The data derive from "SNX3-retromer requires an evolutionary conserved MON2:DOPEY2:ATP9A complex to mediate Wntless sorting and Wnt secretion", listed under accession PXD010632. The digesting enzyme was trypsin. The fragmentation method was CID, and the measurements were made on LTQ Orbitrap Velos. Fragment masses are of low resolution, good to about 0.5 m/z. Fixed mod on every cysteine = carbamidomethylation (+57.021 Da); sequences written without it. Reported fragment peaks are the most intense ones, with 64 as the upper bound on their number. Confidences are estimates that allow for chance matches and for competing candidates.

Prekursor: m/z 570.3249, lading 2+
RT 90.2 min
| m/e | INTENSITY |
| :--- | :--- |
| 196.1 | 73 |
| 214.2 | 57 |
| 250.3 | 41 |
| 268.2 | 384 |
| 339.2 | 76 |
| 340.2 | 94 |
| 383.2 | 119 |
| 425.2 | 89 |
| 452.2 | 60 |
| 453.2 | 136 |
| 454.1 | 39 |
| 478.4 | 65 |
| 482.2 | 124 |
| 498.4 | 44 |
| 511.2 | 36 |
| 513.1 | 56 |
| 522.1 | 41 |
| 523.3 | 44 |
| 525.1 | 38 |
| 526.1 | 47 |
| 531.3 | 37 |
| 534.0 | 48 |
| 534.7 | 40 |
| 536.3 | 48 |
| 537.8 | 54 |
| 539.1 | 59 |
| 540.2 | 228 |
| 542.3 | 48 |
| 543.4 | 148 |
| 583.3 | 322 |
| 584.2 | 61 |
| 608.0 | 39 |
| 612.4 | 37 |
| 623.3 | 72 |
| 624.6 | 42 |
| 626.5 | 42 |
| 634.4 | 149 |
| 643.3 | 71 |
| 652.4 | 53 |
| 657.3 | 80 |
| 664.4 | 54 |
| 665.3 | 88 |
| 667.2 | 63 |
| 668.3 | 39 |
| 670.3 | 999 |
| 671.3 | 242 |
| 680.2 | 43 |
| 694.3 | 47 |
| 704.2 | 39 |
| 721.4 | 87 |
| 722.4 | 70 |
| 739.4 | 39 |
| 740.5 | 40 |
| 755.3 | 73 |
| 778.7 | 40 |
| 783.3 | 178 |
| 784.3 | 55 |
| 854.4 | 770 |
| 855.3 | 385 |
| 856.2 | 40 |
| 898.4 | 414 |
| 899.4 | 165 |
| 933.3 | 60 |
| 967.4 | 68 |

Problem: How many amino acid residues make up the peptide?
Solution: It contains 10 residues.

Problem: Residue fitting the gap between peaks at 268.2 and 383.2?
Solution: The interval measures 115.0 and matches aspartate (D), residue mass 115.0.

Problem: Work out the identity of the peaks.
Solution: y2 268.2 | y3 383.2 | y4 482.2 | y5 583.3 | y6 670.3 | y7 783.3 | y8 898.4 | y6-H2O 652.4 | b3-H2O 339.2 | b3-NH3 340.2 | b4-H2O 452.2 | b4-NH3 453.2 | b5-NH3 540.2 | b7-H2O 739.4 | b8-H2O 854.4 | b9-H2O 967.4 | b4-NH3 isotope 454.1 | y5 isotope 584.2 | y6 isotope 671.3 | y7 isotope 784.3 | b8-H2O isotope 855.3 | y8 isotope 899.4

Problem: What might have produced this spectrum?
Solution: QIDLSTVDLK[+8.0142] (99%)

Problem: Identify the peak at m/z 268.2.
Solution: The m/z 268.2 peak is y2, meaning the last 2 residues (LK), charge 1+.

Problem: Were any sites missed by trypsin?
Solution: The peptide contains none.